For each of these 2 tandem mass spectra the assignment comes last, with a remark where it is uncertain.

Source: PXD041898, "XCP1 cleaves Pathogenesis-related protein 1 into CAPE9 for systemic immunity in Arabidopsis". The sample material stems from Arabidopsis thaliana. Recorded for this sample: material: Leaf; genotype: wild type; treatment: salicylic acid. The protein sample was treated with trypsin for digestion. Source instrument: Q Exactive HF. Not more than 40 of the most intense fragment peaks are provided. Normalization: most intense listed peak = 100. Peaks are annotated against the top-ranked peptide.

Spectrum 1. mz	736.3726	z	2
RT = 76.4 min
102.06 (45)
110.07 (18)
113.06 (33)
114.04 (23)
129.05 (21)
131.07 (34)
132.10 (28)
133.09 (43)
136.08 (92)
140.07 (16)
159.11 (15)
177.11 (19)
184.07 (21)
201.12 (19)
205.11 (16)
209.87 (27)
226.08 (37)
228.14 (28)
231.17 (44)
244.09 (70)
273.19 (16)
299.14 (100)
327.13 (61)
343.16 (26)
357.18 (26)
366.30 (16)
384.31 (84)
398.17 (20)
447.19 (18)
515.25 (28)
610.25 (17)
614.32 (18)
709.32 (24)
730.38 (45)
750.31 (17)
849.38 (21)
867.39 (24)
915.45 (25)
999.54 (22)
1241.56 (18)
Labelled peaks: 132.10 -> y1 +L, 231.17 -> y2 +V, 327.13 -> b2 +YY, 398.17 -> b3 +A, 1241.56 -> b11, 610.25 -> b5-H2O, 709.32 -> b6-H2O, 867.39 -> b8-H2O, 299.14 -> a2, 343.16 -> internal NEV, 357.18 -> internal LNE, 102.06 -> immonium E, 136.08 -> immonium Y
Peptide: YYAETVSALNEVL (moderate)

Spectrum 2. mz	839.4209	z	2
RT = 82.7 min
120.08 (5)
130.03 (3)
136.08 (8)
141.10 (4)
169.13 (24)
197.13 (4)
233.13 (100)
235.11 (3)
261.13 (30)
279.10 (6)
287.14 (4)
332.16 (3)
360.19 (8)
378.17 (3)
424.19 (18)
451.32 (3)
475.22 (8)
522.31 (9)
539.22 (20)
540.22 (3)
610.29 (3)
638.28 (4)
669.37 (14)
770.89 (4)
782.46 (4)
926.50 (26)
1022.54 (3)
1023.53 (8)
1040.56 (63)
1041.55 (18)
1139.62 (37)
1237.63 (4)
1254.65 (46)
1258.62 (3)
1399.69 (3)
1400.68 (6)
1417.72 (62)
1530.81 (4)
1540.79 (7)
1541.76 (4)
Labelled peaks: 522.31 -> y4, 669.37 -> y5 +F, 782.46 -> y6 +L, 926.50 -> y8 +SG, 1040.56 -> y9 +N, 1139.62 -> y10 +V, 1254.65 -> y11 +D, 1417.72 -> y12 +Y, 1530.81 -> y13 +I, 261.13 -> b2 +M(+15.99)I, 424.19 -> b3 +Y, 539.22 -> b4 +D, 638.28 -> b5 +V, 1022.54 -> y9-H2O, 1023.53 -> y9-NH3, 1237.63 -> y11-NH3, 1400.68 -> y12-NH3, 197.13 -> b2-CH4SO, 360.19 -> b3-CH4SO, 475.22 -> b4-CH4SO, 233.13 -> a2, 610.29 -> a5, 235.11 -> internal SF, 279.10 -> internal YD, 378.17 -> internal YDV, 120.08 -> immonium F, 136.08 -> immonium Y
Peptide: M(+15.99)IYDVNSGLFRSFL (very strong)
Molecular formula: C77H116N18O22S
Error: +2.4 ppm
Taxon: Arabidopsis thaliana
Order taken from the database: S7-G8, R11-L14